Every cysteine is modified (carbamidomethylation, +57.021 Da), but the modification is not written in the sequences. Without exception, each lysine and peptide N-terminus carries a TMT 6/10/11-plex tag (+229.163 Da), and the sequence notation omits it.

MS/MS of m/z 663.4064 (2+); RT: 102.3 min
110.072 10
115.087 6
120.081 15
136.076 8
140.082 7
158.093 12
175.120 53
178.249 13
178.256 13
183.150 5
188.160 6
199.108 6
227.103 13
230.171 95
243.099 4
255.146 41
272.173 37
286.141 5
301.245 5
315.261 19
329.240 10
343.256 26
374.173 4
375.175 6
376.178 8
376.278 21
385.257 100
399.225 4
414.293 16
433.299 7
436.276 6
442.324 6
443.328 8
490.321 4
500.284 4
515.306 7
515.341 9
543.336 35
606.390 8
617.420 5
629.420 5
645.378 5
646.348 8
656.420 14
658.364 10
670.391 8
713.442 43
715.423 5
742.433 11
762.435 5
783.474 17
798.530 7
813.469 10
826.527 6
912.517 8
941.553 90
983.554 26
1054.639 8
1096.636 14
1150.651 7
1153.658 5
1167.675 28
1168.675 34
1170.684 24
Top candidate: LAELGIDIPR - 99%
Mods: only the fixed ones; Chemical formula: C57[13C]4H105N14[15N]O17; Calculated monoisotopic mass: 1324.7917 Da; Backbone bonds with an ion: 9 of 9; Protein match: 4Fe-4S ferredoxin iron-sulfur binding domain protein (Dhaf_1976, B8FRA1); Location: 215-224; Precursor neutral mass: 1324.798 Da; Residues whose order the peaks leave open: none
Fragment annotation: [(158.093, "y1-NH3"), (175.120, "y1"), (230.171, "tag ion"), (255.146, "y2-NH3"), (272.173, "y2"), (286.141, "internal GID"), (315.261, "a1"), (343.256, "b1"), (385.257, "y3"), (399.225, "internal LGID"), (414.293, "b2"), (500.284, "y4"), (515.341, "a3"), (543.336, "b3"), (656.420, "b4"), (670.391, "y6"), (713.442, "b5"), (783.474, "y7"), (798.530, "a6"), (826.527, "b6"), (912.517, "y8"), (941.553, "b7"), (983.554, "y9"), (1054.639, "b8")]

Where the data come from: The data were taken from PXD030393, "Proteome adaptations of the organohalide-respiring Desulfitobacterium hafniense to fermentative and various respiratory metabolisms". Species: Desulfitobacterium hafniense DCB-2. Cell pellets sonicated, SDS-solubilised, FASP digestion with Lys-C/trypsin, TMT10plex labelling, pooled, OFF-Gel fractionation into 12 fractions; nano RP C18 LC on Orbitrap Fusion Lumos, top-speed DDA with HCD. Conditions of this sample: strain: DCB-2; material: cells; extract: OFF-Gel peptide fraction; fraction: 01. Digested with trypsin. Note that the data were acquired on Orbitrap Fusion Lumos with HCD fragmentation.